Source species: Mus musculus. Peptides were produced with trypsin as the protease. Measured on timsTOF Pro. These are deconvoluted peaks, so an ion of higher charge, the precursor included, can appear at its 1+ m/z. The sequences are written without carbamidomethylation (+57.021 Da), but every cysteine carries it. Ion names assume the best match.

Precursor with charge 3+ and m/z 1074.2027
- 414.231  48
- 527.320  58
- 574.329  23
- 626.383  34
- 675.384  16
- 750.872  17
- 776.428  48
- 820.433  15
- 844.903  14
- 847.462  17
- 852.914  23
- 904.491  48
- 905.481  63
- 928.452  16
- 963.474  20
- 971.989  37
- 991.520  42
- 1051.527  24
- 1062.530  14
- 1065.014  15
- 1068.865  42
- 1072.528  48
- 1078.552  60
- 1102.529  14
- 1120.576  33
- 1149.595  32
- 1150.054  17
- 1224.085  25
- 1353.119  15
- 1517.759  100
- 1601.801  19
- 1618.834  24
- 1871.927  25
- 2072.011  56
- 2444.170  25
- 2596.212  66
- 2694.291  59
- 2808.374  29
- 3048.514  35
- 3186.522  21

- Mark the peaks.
  414.231 (b4); 527.320 (b5); 574.329 (y6); 626.383 (b6); 675.384 (y7); 750.872 (y17-NH3^2); 776.428 (y8); 847.462 (y9); 904.491 (y10); 963.474 (b18-NH3^2); 971.989 (b18^2); 991.520 (y11); 1078.552 (y12); 1120.576 (b10); 1149.595 (y13); 1150.054 (b22-H2O^2); 1517.759 (y17); 1601.801 (y18-NH3); 1871.927 (b17); 2072.011 (b19); 2694.291 (y27); 3048.514 (y30)

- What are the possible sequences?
  1) TAQIIVNNEHPQQETPAAEASSGATTGTVAAR 0.99

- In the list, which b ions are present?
  b4, b5, b6, b10, b17, b18 and b19.

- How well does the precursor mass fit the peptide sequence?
  The calculated m/z is 1074.1991, so the error is +3.3 ppm.